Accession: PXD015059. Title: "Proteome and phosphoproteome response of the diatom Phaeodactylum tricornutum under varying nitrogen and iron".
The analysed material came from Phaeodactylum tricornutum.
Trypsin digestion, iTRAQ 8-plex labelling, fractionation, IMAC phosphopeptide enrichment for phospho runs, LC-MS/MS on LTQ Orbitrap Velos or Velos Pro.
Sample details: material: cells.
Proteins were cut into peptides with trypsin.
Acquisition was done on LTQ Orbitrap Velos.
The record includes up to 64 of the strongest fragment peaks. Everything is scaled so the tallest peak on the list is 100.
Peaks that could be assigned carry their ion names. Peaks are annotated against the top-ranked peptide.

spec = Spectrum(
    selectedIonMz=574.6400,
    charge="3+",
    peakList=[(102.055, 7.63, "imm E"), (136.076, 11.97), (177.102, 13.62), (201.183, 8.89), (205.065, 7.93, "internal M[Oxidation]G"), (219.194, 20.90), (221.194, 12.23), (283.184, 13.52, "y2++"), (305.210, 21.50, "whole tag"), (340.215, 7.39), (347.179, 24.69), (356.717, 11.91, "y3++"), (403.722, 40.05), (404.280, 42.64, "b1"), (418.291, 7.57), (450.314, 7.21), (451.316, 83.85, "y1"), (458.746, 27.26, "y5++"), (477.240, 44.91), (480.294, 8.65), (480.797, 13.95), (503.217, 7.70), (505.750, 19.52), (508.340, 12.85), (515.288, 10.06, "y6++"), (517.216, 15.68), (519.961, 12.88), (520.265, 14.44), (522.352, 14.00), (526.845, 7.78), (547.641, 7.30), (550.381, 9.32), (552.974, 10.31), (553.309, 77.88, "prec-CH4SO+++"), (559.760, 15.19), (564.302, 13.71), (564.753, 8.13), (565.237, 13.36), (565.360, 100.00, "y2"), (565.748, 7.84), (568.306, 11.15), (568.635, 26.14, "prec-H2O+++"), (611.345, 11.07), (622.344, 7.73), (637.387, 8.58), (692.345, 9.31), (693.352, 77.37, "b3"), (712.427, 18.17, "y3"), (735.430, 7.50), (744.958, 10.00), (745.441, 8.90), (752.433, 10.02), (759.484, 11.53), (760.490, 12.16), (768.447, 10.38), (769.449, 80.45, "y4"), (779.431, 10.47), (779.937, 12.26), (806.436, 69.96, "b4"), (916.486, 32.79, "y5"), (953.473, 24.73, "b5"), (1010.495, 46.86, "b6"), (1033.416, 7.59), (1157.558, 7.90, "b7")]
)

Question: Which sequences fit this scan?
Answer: [iTRAQ8plex]-VC[Carbamidomethyl]ELM[Oxidation]GFNK[iTRAQ8plex], probability 99%

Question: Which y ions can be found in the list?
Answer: y1, y2, y3, y4, y5 and y6.

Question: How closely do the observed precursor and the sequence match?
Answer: Calc. m/z 574.6440, error -7.0 ppm.

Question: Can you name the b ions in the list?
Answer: b1, b3, b4, b5, b6 and b7.